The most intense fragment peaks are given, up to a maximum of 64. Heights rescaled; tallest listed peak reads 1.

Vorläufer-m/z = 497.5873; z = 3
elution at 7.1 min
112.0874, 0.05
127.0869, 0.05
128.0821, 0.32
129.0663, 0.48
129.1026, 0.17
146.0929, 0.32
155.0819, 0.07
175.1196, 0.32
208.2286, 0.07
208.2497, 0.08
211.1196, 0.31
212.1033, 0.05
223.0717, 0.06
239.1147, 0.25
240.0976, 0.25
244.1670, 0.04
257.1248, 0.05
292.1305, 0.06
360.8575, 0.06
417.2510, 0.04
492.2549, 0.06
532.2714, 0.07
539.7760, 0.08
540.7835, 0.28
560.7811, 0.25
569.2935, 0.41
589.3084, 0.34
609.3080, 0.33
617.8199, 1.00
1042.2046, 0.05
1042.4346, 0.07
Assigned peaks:
* 175.1196 = y1 +R
* 492.2549 = y7^2
* 540.7835 = y8^2 +P
* 569.2935 = y9^2 +G
* 617.8199 = y10^2 +P
* 257.1248 = b2 +QQ
* 532.2714 = y8-NH3^2
* 560.7811 = y9-NH3^2
* 609.3080 = y10-NH3^2
* 239.1147 = b2-H2O
* 240.0976 = b2-NH3
* 127.0869 = internal PG-CO
* 155.0819 = internal PG
* 112.0874 = Imm-R-NH3
Rank 1: QQPGPSEH(cam)IERR
Assignment confidence: 0.15
Close rivals: QQPGPSE(cam)HIERR, probability 0.10; QQPGPSEHIE(cam)RR, probability 0.10; something unlisted, probability 0.65
The site of the modification is ambiguous.

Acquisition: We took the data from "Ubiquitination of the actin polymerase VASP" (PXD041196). Source species: Homo sapiens. Sample conditions: strain: HEK293; material: immunoprecipitated Myc-VASP gel band; genotype: overexpression of Myc-tagged human VASP; treatment: MG-132; dose: 10 µM; time: 1 h; extract: Myc immunoprecipitation. The sample was digested using trypsin. For these measurements the instrument was Q Exactive HF and fragmentation was done by HCD.